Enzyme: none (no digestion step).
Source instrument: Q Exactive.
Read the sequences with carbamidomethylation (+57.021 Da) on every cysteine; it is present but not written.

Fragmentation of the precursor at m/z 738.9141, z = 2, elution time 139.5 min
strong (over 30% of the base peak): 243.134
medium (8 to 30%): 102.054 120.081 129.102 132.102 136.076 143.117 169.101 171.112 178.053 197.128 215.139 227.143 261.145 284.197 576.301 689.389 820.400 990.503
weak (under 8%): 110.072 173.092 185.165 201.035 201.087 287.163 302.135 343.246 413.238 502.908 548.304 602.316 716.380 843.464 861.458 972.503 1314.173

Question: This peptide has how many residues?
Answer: Residues: 13.

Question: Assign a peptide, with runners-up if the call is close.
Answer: AVLEYLTAEILEL 99%

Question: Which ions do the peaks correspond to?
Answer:
102.054 → Imm-E
132.102 → y1
136.076 → Imm-Y
143.117 → a2
171.112 → b2
173.092 → internal-TA
197.128 → internal-LT-H2O
201.087 → internal-AE
215.139 → internal-LT
243.134 → y2-H2O
261.145 → y2
284.197 → b3
302.135 → internal-TAE
413.238 → b4
548.304 → a5
576.301 → b5
689.389 → b6
843.464 → b8-H2O
861.458 → b8
972.503 → b9-H2O
990.503 → b9

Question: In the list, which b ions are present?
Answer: b2, b3, b4, b5, b6, b8 and b9.